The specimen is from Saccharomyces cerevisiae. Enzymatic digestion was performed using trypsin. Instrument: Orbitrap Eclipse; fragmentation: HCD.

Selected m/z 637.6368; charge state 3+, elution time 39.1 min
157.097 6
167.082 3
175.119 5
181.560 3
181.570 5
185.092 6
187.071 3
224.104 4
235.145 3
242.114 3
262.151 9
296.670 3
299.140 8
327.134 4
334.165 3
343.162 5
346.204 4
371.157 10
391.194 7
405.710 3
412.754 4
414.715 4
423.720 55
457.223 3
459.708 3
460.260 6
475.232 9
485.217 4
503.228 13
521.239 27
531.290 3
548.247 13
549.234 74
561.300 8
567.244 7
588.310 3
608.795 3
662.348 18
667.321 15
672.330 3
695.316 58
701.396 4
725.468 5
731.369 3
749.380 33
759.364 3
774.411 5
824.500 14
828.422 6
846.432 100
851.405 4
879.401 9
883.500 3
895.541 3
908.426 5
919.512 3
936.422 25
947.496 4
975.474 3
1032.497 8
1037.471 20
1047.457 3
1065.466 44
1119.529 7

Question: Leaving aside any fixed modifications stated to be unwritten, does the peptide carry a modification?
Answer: Yes, list acetylation on K13.

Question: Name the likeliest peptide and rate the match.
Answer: DREFFPSGEPSTK(+42.01)ESR
Posterior probability: 99%
Also possible: none in contention

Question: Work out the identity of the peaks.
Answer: {"157.097": "int PS-CO", "167.082": "int PS-H2O", "175.119": "y1", "185.092": "int PS", "187.071": "int GE", "224.104": "int PSG-H2O", "242.114": "int PSG", "262.151": "y2", "371.157": "int PSGE", "391.194": "y3", "414.715": "y7-H2O^2", "423.720": "y7^2", "459.708": "b8-H2O^2", "521.239": "int EFFP", "548.247": "b4", "561.300": "y4", "608.795": "y11^2", "662.348": "y5", "667.321": "a5", "695.316": "b5", "731.369": "y6-H2O", "749.380": "y6", "828.422": "y7-H2O", "846.432": "y7", "851.405": "a7", "879.401": "b7", "908.426": "a8", "936.422": "b8", "975.474": "y8", "1032.497": "y9", "1037.471": "a9", "1047.457": "b9-H2O", "1065.466": "b9", "1119.529": "y10"}

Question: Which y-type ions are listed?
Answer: y1, y2, y3, y4, y5, y6, y7, y8, y9, y10 and y11.

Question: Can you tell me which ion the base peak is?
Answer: The signal at m/z 846.432 is annotated y7: the last 7 residues (PSTKESR), charge 1+.